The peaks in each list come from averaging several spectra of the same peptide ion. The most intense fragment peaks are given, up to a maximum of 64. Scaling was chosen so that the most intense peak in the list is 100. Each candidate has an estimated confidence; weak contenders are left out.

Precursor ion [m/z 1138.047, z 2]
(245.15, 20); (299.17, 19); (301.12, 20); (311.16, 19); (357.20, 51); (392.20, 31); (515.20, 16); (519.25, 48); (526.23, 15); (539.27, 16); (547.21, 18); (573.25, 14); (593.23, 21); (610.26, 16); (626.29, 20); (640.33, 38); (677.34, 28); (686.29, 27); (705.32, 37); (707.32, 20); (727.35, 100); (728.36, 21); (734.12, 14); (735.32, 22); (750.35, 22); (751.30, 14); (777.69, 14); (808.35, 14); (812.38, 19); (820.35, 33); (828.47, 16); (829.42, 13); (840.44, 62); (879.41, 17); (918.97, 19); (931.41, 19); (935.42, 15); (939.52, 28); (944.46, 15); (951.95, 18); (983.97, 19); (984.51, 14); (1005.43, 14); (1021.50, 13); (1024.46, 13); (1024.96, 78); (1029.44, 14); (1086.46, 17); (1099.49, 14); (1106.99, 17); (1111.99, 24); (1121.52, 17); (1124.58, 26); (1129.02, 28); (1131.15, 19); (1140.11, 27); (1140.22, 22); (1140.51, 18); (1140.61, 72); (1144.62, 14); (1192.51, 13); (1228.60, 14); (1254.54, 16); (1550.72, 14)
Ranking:
1. NIQYWDTETGQVISTFSTGK, probability 0.99
Calculated mass: 2274.0804 Da | Explained intensity: 36% | Backbone bonds with an ion: 11 of 19 | Order not fixed by the main ion series: N1-I2, Q3-Y4, T7-T9, G10-Q11, S17-K20
Ions assigned: y4 at 392.20, y5 at 539.27, y6 at 640.33, y7 at 727.35, y8 at 840.44, y9 at 939.52, y11 at 1124.58, y14++ at 728.36, y18++ at 1024.46, b4 at 519.25, b5 at 705.32, b6 at 820.35, y17-NH3++ at 951.95, a5 at 677.34, prec-H2O++ at 1129.02, int. QYWD at 593.23

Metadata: Source species: Zea mays. The peptide ions were fragmented by CID.